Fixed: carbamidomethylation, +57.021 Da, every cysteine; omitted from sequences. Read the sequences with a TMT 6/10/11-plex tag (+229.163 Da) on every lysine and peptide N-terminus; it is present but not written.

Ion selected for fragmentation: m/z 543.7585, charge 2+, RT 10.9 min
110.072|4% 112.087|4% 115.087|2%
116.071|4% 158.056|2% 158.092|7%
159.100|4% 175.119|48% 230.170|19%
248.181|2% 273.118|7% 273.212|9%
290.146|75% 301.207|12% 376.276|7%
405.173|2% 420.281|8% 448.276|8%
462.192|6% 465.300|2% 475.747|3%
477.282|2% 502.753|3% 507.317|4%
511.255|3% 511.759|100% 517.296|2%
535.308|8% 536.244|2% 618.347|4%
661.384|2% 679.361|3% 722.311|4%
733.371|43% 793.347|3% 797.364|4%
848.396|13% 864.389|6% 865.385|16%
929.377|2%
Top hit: AFSM[Oxidation]DDR
Probability: 0.99
Calculated monoisotopic mass: 1085.5014 Da | Share of listed intensity explained: 83% | Bond coverage: 6 of 6 | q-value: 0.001 | From protein: Toll-interacting protein (TOLLIP, Q5ZK05) | Residues: 124-130 | Neutral mass: 1085.502 Da | Order taken from the database: none
Fragment ions: 112.087 R-NH3 immonium; 158.092 y1-NH3; 175.119 y1; 230.170 whole tag; 273.118 y2-NH3; 273.212 a1; 290.146 y2; 301.207 b1; 405.173 y3; 420.281 a2; 448.276 b2; 507.317 a3; 511.759 precursor-CH4SO²⁺; 517.296 b3-H2O; 535.308 b3; 618.347 b4-CH4SO; 722.311 y6-CH4SO; 733.371 b5-CH4SO; 797.364 b5; 848.396 b6-CH4SO

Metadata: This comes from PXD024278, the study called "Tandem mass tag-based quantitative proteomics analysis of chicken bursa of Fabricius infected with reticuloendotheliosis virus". In terms of species, the sample is from Gallus gallus. Sample conditions: strain: specific-pathogen-free chicken; material: bursa of Fabricius; fraction: 5. Protein digestion was performed with trypsin. Mass spectrometer Q Exactive Plus, fragmentation HCD.